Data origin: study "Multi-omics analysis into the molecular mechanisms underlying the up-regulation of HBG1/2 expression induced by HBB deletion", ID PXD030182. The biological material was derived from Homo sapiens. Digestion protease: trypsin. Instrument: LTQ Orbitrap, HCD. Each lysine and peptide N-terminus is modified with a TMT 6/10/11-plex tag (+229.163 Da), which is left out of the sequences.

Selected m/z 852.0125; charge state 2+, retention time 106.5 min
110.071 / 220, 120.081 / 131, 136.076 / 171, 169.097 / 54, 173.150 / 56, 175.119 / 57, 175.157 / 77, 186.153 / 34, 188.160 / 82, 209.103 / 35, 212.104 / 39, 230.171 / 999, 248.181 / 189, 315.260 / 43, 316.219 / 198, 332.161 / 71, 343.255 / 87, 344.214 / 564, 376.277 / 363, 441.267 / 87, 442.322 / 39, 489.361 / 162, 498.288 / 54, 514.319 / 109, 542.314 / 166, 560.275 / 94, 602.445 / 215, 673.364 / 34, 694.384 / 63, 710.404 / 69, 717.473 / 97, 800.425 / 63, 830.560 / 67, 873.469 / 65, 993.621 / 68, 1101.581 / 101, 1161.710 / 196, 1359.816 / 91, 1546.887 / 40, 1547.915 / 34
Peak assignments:
376.277	y1 +K
489.361	y2 +L
602.445	y3 +L
717.473	y4 +D
830.560	y5 +L
993.621	y6 +Y
1161.710	y8 +PA
1359.816	y10 +PT
344.214	b1 +N
441.267	b2 +P
542.314	b3 +T
710.404	b5 +PA
873.469	b6 +Y
1101.581	b8 +LD
316.219	a1
514.319	a3
169.097	internal PA
332.161	internal PAY
560.275	internal PAYLD
136.076	imm Y
230.171	cleaved tag
Best hit: NPTPAYLDLLK [99%]
PTMs: only the fixed ones
Monoisotopic mass: 1702.0071 Da
Share of listed intensity explained: 74%
Bonds covered: 9 of 10
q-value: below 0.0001
Taxon: Homo sapiens